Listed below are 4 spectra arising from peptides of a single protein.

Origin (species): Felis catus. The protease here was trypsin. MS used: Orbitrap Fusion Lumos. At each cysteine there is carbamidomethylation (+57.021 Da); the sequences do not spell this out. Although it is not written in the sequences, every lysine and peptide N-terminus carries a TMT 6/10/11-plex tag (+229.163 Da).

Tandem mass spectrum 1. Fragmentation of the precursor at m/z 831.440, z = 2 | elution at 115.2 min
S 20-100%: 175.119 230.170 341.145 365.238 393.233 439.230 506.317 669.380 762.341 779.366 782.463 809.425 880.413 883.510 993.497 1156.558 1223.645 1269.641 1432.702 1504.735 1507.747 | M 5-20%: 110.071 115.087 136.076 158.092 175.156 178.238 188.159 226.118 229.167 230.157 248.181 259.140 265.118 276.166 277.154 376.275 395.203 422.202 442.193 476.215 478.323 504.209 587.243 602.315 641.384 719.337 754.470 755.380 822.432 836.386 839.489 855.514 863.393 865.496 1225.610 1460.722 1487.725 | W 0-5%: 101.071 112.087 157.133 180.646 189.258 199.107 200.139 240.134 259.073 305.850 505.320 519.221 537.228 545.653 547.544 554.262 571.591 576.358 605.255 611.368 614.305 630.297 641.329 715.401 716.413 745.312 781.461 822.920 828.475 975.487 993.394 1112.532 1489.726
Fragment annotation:
* 175.119 = y1 +R
* 276.166 = y2 +T
* 439.230 = y3 +Y
* 554.262 = y4 +D
* 779.366 = y6 +PQ
* 880.413 = y7 +T
* 993.497 = y8 +L
* 1156.558 = y9 +Y
* 1269.641 = y10 +L
* 393.233 = b1 +Y
* 506.317 = b2 +L
* 669.380 = b3 +Y
* 782.463 = b4 +L
* 883.510 = b5 +T
* 1223.645 = b8 +PQD
* 158.092 = y1-17
* 259.140 = y2-17
* 422.202 = y3-17
* 537.228 = y4-17
* 762.341 = y6-17
* 863.393 = y7-17
* 975.487 = y8-18
* 865.496 = b5-18
* 365.238 = a1
* 478.323 = a2
* 641.384 = a3
* 754.470 = a4
* 855.514 = a5
* 822.432 = prec-18^2+
* 822.920 = prec-17^2+
* 199.107 = TP internal
* 226.118 = PQ internal
* 265.118 = YT internal
* 277.154 = LY internal
* 341.145 = PQD internal
* 442.193 = TPQD internal
* 504.209 = PQDY internal
* 605.255 = PQDYT internal
* 101.071 = imm(Q)
* 112.087 = imm(R-17)
* 136.076 = imm(Y)
* 230.170 = whole tag
Candidates, best first:
  YLYLTPQDYTR | secure, 99%

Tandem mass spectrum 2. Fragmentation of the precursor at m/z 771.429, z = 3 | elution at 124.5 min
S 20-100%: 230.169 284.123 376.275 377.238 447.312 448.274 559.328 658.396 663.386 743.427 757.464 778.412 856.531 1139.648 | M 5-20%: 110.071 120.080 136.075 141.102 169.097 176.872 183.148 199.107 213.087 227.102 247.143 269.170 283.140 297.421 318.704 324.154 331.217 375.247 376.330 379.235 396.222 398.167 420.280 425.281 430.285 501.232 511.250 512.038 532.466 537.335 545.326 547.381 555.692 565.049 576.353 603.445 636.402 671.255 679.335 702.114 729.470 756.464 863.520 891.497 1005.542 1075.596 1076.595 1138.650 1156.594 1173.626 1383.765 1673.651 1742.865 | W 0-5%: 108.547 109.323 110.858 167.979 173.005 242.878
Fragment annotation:
* 376.275 = y1 +K
* 447.312 = y2 +A
* 576.353 = y3 +E
* 663.386 = y4 +S
* 778.412 = y5 +D
* 891.497 = y6 +L
* 1005.542 = y7 +N
* 1173.626 = y9 +PA
* 331.217 = b1 +T
* 430.285 = b2 +V
* 559.328 = b3 +E
* 658.396 = b4 +V
* 757.464 = b5 +V
* 856.531 = b6 +V
* 1139.648 = b9 +PAD
* 1156.594 = y9-17
* 729.470 = a5
* 141.102 = PA-28 internal
* 169.097 = PA internal
* 213.087 = DP internal
* 283.140 = PAN internal
* 284.123 = PAD internal
* 396.222 = PANL internal
* 398.167 = DPAN internal
* 511.250 = PANLD internal
* 230.169 = whole tag
Candidates, best first:
  TVEVVVPADPANLDSEAK | secure, 99%

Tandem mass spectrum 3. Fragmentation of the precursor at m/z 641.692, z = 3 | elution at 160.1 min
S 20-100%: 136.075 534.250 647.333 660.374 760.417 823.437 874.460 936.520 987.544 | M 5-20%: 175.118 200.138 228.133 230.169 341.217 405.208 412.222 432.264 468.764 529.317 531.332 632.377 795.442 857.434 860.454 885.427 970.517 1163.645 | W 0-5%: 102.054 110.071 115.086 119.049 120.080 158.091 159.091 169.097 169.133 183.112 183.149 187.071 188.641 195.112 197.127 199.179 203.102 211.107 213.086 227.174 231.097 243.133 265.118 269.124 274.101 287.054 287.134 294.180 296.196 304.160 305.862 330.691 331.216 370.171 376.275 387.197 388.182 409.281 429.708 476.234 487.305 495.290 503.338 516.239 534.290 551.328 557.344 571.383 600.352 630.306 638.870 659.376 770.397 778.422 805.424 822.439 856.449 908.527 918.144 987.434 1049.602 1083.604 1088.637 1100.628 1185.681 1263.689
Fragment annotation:
* 175.118 = y1 +R
* 304.160 = y2 +E
* 405.208 = y3 +T
* 534.250 = y4 +E
* 647.333 = y5 +L
* 760.417 = y6 +L
* 874.460 = y7 +N
* 987.544 = y8 +I
* 1100.628 = y9 +L
* 1263.689 = y10 +Y
* 331.216 = b1 +T
* 432.264 = b2 +T
* 531.332 = b3 +V
* 660.374 = b4 +E
* 823.437 = b5 +Y
* 936.520 = b6 +L
* 1049.602 = b7 +I
* 1163.645 = b8 +N
* 158.091 = y1-17
* 287.134 = y2-17
* 387.197 = y3-18
* 388.182 = y3-17
* 516.239 = y4-18
* 630.306 = y5-17
* 856.449 = y7-18
* 857.434 = y7-17
* 970.517 = y8-17
* 1083.604 = y9-17
* 805.424 = b5-18
* 503.338 = a3
* 632.377 = a4
* 795.442 = a5
* 908.527 = a6
* 199.179 = LI-28 internal
* 200.138 = IN-28 internal
* 203.102 = ET-28 internal
* 213.086 = ET-18 internal
* 227.174 = LI internal
* 228.133 = IN internal
* 231.097 = ET internal
* 243.133 = LE internal
* 341.217 = LIN internal
* 102.054 = imm(E)
* 136.075 = imm(Y)
* 230.169 = whole tag
Candidates, best first:
  TTVEYLINLLETER | secure, 99%

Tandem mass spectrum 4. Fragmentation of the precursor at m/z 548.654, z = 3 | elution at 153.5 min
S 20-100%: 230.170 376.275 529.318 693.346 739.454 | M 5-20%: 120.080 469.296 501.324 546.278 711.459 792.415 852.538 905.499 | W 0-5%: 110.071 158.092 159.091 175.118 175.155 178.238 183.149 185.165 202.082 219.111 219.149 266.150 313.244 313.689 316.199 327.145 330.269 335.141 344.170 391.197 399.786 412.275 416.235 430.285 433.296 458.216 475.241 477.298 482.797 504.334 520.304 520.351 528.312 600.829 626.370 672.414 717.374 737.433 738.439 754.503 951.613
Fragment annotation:
* 175.118 = y1 +R
* 475.241 = y3 +NW
* 546.278 = y4 +A
* 693.346 = y5 +F
* 792.415 = y6 +V
* 905.499 = y7 +I
* 416.235 = b2 +EG
* 529.318 = b3 +L
* 626.370 = b4 +P
* 739.454 = b5 +L
* 852.538 = b6 +I
* 951.613 = b7 +V
* 158.092 = y1-17
* 344.170 = y2-17
* 458.216 = y3-17
* 501.324 = a3
* 711.459 = a5
* 219.111 = FA internal
* 120.080 = imm(F)
* 159.091 = imm(W)
* 230.170 = whole tag
Candidates, best first:
  EGLPLIVFANWR | secure, 99%

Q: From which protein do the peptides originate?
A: acetyl-CoA carboxylase (ACACB, A0ABI8AE72).